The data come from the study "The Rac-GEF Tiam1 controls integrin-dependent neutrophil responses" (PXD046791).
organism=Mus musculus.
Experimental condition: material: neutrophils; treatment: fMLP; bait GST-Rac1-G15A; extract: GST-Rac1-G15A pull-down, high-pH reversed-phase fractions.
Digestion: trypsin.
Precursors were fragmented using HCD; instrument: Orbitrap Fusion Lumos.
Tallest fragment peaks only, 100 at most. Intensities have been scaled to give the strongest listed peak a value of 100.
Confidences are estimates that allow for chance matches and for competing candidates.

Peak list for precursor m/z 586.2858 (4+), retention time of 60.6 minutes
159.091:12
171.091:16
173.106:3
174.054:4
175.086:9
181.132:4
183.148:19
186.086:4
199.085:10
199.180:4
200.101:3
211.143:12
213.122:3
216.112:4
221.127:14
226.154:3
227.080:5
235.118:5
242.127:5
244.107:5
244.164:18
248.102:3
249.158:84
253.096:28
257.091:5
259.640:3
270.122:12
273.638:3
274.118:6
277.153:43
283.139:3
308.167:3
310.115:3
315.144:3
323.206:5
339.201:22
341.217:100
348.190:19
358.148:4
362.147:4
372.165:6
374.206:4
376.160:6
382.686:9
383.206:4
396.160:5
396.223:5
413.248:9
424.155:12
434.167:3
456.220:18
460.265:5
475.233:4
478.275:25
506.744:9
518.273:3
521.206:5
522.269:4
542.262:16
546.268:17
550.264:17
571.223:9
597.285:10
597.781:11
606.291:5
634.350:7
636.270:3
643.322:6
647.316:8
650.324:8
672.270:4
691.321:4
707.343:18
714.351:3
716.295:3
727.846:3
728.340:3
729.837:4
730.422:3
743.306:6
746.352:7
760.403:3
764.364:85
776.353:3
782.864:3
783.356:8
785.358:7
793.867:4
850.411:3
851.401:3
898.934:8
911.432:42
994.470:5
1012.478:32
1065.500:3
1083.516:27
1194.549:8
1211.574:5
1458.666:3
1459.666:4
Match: YIAW(+15.99)PLQGWQATFGGGDHPPK (0.75); alternatively none of these (0.25)
Precursor neutral mass: 2341.114 Da
What each peak is: 159.091 imm W | 183.148 internal-PL-28 | 186.086 internal-QG | 200.101 internal-QA | 211.143 internal-PL | 216.112 internal-GW-28 | 226.154 y2-18 | 235.118 internal-HP | 244.107 internal-GW | 244.164 y2 | 249.158 a2 | 274.118 internal-AW(+15.99) | 277.153 b2 | 310.115 internal-GDH | 315.144 internal-WQ | 323.206 y3-18 | 339.201 internal-PLQ | 341.217 y3 | 348.190 b3 | 372.165 internal-QGW | 382.686 y8^2 | 396.223 internal-PLQG | 456.220 y9^2 | 460.265 y4-18 | 478.275 y4 | 506.744 y10^2 | 522.269 a4 | 542.262 y11^2 | 550.264 b4 | 597.285 y12-18^2 | 597.781 y12-17^2 | 606.291 y12^2 | 647.316 b5 | 650.324 y6 | 707.343 y7 | 727.846 y14^2 | 746.352 y8-18 | 760.403 b6 | 764.364 y8 | 782.864 y15-18^2 | 783.356 y15-17^2 | 911.432 y9 | 994.470 y10-18 | 1012.478 y10 | 1065.500 y11-18 | 1083.516 y11 | 1194.549 y12-17 | 1211.574 y12